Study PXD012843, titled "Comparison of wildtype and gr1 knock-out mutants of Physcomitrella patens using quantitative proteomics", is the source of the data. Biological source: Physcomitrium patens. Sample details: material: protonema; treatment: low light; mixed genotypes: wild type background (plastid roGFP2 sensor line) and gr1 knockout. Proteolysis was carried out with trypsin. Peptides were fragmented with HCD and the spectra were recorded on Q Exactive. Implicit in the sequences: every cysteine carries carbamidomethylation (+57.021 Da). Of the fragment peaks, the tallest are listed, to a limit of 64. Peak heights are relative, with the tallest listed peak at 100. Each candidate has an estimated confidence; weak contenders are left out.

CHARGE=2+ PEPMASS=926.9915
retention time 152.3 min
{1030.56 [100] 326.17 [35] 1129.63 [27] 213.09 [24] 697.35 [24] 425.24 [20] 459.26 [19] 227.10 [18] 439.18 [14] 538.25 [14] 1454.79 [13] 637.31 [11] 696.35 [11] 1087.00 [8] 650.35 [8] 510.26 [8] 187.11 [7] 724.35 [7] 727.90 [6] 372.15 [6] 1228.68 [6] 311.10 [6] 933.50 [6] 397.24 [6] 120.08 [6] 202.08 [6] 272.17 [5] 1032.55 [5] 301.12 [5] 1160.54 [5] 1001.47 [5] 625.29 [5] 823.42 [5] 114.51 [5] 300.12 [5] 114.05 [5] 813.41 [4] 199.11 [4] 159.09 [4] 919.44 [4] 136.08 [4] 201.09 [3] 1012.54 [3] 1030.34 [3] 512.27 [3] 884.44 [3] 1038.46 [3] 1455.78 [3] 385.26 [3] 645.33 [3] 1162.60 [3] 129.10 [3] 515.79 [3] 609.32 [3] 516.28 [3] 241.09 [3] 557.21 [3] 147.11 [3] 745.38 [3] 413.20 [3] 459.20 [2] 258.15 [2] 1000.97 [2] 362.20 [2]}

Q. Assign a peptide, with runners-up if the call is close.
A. VSPDPEVVPPNVLEYAK, very strong, 99%

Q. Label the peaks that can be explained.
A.
129.10: y1-H2O+
136.08: imm Y
147.11: y1+
187.11: b2+
300.12: SPD internal
326.17: PEV internal
425.24: PEVV internal
439.18: PDPE internal
510.26: y4+
515.79: y9++
538.25: PDPEV internal
625.29: b6+
650.35: PPNVLE internal
696.35: a7+
724.35: b7+
727.90: y13++
823.42: b8+
933.50: y8+
1012.54: y9-H2O+
1030.56: y9+
1129.63: y10+
1228.68: y11+
1454.79: y13+

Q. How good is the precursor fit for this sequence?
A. m/z calculated: 926.9882. Resulting error: +3.6 ppm.

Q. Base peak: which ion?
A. It is y9+ at m/z 1030.56: the last 9 residues (PPNVLEYAK), charge 1+.

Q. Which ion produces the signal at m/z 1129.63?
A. That's y10+ at m/z 1129.63, in other words the last 10 residues (VPPNVLEYAK), charge 1+.

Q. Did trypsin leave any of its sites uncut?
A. It has none.